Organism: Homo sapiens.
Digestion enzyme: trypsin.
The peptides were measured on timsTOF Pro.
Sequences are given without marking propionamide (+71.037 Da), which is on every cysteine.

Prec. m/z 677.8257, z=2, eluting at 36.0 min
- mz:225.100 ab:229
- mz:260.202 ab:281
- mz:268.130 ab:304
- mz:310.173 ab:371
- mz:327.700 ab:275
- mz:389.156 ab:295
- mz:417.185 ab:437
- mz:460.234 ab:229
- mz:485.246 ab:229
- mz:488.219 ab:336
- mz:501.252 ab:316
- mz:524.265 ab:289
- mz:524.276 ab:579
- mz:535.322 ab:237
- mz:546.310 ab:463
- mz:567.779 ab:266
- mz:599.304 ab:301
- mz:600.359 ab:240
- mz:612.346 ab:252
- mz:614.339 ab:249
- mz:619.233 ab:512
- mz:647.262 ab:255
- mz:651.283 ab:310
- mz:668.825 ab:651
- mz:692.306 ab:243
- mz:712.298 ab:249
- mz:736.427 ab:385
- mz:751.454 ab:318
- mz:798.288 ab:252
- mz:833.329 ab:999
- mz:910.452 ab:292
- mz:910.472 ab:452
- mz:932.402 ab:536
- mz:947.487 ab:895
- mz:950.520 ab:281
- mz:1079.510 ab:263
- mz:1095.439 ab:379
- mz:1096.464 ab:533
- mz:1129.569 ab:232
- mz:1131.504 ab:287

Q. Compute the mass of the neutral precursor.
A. Mass (neutral) 1353.637 Da, computed as (m/z − 1.00728) × 2.

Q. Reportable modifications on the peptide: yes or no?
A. No.

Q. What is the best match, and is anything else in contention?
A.
  GYSHCVDVYIK (confident, 99%)

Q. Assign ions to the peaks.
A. 833.329 -> b7, 668.825 -> prec-18^2+, 932.402 -> b8, 619.233 -> b5, 910.472 -> y7, 736.427 -> y6, 1095.439 -> b9, 310.173 -> y5-18^2+, 488.219 -> int. CVDV, 524.265 -> y8^2+, 567.779 -> y9^2+

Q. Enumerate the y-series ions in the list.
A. y6, y7, y8 and y9.

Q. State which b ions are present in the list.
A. b5, b7, b8 and b9.

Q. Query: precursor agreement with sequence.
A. Expected m/z 677.8266; deviation -1.4 ppm.